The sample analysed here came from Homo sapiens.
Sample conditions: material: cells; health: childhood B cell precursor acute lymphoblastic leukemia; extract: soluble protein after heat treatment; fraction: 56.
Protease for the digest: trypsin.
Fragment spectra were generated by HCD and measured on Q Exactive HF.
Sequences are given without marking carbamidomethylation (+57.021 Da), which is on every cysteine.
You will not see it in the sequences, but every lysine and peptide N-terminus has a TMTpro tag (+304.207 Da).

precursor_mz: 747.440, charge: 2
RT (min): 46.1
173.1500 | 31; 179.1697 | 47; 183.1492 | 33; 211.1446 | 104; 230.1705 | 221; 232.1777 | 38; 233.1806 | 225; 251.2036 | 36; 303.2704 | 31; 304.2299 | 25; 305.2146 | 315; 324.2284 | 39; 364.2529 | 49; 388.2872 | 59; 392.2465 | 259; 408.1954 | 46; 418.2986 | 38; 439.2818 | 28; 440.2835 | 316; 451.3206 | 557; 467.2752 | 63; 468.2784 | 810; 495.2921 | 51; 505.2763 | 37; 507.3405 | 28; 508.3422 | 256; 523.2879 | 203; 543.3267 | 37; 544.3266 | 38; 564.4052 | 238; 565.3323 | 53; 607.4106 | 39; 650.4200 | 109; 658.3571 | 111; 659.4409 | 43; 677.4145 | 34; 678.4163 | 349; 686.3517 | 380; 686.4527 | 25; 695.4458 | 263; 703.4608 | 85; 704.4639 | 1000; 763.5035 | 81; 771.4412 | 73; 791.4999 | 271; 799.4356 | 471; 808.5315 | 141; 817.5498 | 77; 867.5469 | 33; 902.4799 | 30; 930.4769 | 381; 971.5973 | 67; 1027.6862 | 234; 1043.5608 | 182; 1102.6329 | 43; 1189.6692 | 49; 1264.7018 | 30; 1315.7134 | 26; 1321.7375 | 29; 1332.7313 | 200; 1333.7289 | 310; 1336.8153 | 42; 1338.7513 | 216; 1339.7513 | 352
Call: SMYLMIK
Assignment confidence: high, 99%
Close rivals: none in contention
Mods: only the fixed ones
Molecular formula: C56[13C]14H118N10[15N]4O16S2
Intensity explained: 45%
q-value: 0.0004
From protein: Dehydrogenase/reductase SDR family member 6 (BDH2, Q9BUT1)
Species: Homo sapiens
Order not shown by the fragments: none
Labelled peaks:
173.1500 | 31 none; 179.1697 | 47 none; 183.1492 | 33 none; 211.1446 | 104 none; 230.1705 | 221 none; 232.1777 | 38 none; 233.1806 | 225 none; 251.2036 | 36 none; 303.2704 | 31 none; 304.2299 | 25 none; 305.2146 | 315 intact tag; 324.2284 | 39 none; 364.2529 | 49 a1+; 388.2872 | 59 none; 392.2465 | 259 b1+; 408.1954 | 46 int(MYL); 418.2986 | 38 none; 439.2818 | 28 none; 440.2835 | 316 none; 451.3206 | 557 y1+; 467.2752 | 63 none; 468.2784 | 810 none; 495.2921 | 51 a2+; 505.2763 | 37 b2-H2O+; 507.3405 | 28 none; 508.3422 | 256 none; 523.2879 | 203 b2+; 543.3267 | 37 none; 544.3266 | 38 none; 564.4052 | 238 y2+; 565.3323 | 53 none; 607.4106 | 39 none; 650.4200 | 109 none; 658.3571 | 111 a3+; 659.4409 | 43 none; 677.4145 | 34 none; 678.4163 | 349 y3-NH3+; 686.3517 | 380 b3+; 686.4527 | 25 none; 695.4458 | 263 y3+; 703.4608 | 85 none; 704.4639 | 1000 none; 763.5035 | 81 none; 771.4412 | 73 a4+; 791.4999 | 271 y4-NH3+; 799.4356 | 471 b4+; 808.5315 | 141 y4+; 817.5498 | 77 none; 867.5469 | 33 none; 902.4799 | 30 a5+; 930.4769 | 381 b5+; 971.5973 | 67 y5+; 1027.6862 | 234 none; 1043.5608 | 182 b6+; 1102.6329 | 43 y6+; 1189.6692 | 49 none; 1264.7018 | 30 none; 1315.7134 | 26 none; 1321.7375 | 29 none; 1332.7313 | 200 none; 1333.7289 | 310 none; 1336.8153 | 42 none; 1338.7513 | 216 none; 1339.7513 | 352 none